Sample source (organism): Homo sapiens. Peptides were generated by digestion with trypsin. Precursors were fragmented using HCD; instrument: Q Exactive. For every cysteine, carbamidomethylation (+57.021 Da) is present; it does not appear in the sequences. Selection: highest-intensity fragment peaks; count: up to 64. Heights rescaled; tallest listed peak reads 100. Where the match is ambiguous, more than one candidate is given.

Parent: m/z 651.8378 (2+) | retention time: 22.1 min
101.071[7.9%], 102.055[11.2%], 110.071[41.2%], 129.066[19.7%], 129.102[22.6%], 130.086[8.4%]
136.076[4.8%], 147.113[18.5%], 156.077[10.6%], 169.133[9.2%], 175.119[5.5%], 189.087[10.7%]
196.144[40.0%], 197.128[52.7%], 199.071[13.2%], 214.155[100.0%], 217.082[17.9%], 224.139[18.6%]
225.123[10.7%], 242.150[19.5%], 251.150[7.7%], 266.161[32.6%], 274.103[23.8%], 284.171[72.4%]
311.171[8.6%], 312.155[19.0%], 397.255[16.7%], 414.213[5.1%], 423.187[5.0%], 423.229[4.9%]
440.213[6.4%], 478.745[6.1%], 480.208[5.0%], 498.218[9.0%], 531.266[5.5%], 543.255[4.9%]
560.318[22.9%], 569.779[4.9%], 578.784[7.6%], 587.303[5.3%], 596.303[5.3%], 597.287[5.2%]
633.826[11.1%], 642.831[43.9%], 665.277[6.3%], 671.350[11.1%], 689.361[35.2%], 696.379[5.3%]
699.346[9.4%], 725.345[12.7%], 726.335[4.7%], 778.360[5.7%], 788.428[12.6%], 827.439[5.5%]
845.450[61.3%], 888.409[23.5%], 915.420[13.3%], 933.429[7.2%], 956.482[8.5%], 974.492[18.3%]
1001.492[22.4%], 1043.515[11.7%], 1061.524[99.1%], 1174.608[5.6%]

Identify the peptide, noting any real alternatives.
1) QISEGVEYIHK, probability 0.99

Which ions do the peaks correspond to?
y1	147.11
y2	284.17
y3	397.26
y4	560.32
y5	689.36
y6	788.43
y7	845.45
y7²⁺	423.23
y8	974.49
y9	1061.52
y9²⁺	531.27
y10	1174.61
b2	242.15
b10²⁺	578.78
y1-H2O	129.10
y1-NH3	130.09
y2-H2O	266.16
y5-H2O	671.35
y7-H2O	827.44
y8-H2O	956.48
y8-H2O²⁺	478.75
y9-H2O	1043.52
b2-H2O	224.14
b2-NH3	225.12
b3-H2O	311.17
b3-NH3	312.16
b4-H2O	440.21
b5-NH3	498.22
b6-H2O	596.30
b6-NH3	597.29
b7-H2O	725.35
b7-NH3	726.34
b8-H2O	888.41
b9-H2O	1001.49
b10-H2O²⁺	569.78
a1	101.07
a2	214.16
prec-H2O²⁺	642.83
internal SE-CO	189.09
internal SE-H2O	199.07
internal SE	217.08
internal IH	251.15
internal SEG	274.10
internal YIH	414.21
internal EYIH	543.26
imm E	102.06
imm H	110.07
imm Y	136.08

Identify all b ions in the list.
b2 and b10.

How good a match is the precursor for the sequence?
The calculated value is m/z 651.8381, and the resulting error is -0.4 ppm.